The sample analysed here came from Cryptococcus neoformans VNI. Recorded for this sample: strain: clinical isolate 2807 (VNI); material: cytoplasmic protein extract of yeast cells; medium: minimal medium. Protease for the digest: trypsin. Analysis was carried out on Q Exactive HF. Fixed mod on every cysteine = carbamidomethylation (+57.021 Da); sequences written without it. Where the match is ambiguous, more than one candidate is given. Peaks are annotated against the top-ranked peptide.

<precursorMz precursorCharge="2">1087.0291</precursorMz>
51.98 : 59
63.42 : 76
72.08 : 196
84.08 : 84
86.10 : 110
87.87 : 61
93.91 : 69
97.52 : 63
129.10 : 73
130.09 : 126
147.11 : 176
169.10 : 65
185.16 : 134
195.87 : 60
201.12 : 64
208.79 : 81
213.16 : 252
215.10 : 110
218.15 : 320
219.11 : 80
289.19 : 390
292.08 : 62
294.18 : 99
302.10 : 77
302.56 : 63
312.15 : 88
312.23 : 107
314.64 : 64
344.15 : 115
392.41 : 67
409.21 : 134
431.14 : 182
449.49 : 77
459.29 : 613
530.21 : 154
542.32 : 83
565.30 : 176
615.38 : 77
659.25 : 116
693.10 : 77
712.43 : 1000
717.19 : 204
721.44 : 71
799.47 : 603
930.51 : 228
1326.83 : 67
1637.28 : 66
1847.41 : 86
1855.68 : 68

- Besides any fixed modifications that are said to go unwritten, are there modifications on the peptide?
  No.

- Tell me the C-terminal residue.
  Lysine, written K.

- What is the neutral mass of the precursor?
  Using (m/z − 1.00728) × 2, the mass is 2172.044 Da.

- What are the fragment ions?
  y1 +K 147.11 | y2 +A 218.15 | y3 +A 289.19 | y5 +GL 459.29 | y7 +GV 615.38 | y8 +P 712.43 | y9 +S 799.47 | y10 +M 930.51 | b2 +VD 215.10 | b3 +E 344.15 | b5 +GE 530.21 | b6 +E 659.25 | y1-18 129.10 | y1-17 130.09 | y2-17 201.12 | internal DEG 302.10 | internal DEGE 431.14 | immonium V 72.08 | immonium K-17 84.08 | immonium L/I 86.10

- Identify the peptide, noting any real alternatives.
  VDEGEEGDWLIMSPGVGLAAK 0.99

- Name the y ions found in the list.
  y1, y2, y3, y5, y7, y8, y9 and y10.

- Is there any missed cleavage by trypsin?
  Missed sites: 0.

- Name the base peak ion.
  Ion y8 is the peak at m/z 712.43: the last 8 residues (PGVGLAAK), charge 1+.